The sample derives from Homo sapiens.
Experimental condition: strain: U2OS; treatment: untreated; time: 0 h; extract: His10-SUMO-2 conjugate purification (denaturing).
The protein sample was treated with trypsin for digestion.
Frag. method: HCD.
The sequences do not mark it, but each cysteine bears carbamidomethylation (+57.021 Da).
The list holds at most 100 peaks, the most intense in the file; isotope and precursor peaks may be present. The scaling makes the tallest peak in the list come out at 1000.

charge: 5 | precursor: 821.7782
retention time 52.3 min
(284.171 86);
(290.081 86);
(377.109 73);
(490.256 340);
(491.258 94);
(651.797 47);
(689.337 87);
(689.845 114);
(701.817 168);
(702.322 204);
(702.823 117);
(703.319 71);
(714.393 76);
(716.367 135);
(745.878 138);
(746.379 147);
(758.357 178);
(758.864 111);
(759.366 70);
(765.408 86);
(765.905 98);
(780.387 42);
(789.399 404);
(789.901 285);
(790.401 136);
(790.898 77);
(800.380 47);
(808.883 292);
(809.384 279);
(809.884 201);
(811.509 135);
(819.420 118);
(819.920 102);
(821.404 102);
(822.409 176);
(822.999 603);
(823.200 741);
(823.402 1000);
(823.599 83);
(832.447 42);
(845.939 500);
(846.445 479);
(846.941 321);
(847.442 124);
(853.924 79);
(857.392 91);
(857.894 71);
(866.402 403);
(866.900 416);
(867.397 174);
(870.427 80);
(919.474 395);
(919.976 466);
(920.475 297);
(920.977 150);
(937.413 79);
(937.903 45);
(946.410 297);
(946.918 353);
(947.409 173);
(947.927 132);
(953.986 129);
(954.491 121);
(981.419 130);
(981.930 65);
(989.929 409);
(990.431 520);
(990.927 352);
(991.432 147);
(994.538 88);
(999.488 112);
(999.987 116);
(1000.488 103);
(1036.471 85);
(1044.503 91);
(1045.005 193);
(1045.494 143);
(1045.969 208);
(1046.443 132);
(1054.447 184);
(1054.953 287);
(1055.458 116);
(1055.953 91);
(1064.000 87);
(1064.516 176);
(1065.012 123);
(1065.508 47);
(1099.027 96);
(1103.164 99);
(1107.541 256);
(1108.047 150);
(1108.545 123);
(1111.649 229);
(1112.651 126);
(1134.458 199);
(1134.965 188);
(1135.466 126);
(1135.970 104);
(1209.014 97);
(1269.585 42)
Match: TVYCNVHKHEPLVLFCESCDTLTCRDCQLNAHK
Certainty: 99%
Alternatives: none found
Formula: C172H270N52O55S5; Calculated monoisotopic mass: 4103.8533 Da; Backbone bonds with an ion: 12 of 32; Source protein: Transcription intermediary factor 1-beta (TRIM28, Q13263); Observed mass: 4103.855 Da; Stretches of unproven order: T1-V13, T23-D26, C27-A31, H32-K33
Marked peaks: y2 284.171, int. CE 290.081, int. CES 377.109, y11(2+) 701.817, y11(2+) isotope 702.322, y11(2+) 2nd isotope 702.823, y11(2+) 3rd isotope 703.319, y12(2+) 758.357, y12(2+) isotope 758.864, y12(2+) 2nd isotope 759.366, b13-H2O(2+) 780.387, b13(2+) 789.399, b13(2+) isotope 789.901, b13(2+) 2nd isotope 790.401, b13(2+) 3rd isotope 790.898, y13-NH3(2+) 800.380, y13(2+) 808.883, y13(2+) isotope 809.384, y13(2+) 2nd isotope 809.884, b14(2+) 845.939, b14(2+) isotope 846.445, b14(2+) 2nd isotope 846.941, b14(2+) 3rd isotope 847.442, y14-H2O(2+) 857.392, y14-H2O(2+) isotope 857.894, y14(2+) 866.402, y14(2+) isotope 866.900, y14(2+) 2nd isotope 867.397, y7 870.427, b15(2+) 919.474, b15(2+) isotope 919.976, b15(2+) 2nd isotope 920.475, b15(2+) 3rd isotope 920.977, y15-H2O(2+) 937.413, y15-NH3(2+) 937.903, y15(2+) 946.410, y15(2+) isotope 946.918, y16-NH3(2+) 981.419, y16(2+) 989.929, y16(2+) isotope 990.431, y16(2+) 2nd isotope 990.927, y16(2+) 3rd isotope 991.432, b16(2+) 999.488, b16(2+) isotope 999.987, b16(2+) 2nd isotope 1000.488, y17(2+) 1054.447, y17(2+) isotope 1054.953, y17(2+) 2nd isotope 1055.458, y17(2+) 3rd isotope 1055.953, b17(2+) 1064.000, b18-NH3(2+) 1099.027, b18(2+) 1107.541, b18(2+) isotope 1108.047, b18(2+) 2nd isotope 1108.545, y18(2+) 1134.458, y18(2+) isotope 1134.965, y18(2+) 2nd isotope 1135.466, y18(2+) 3rd isotope 1135.970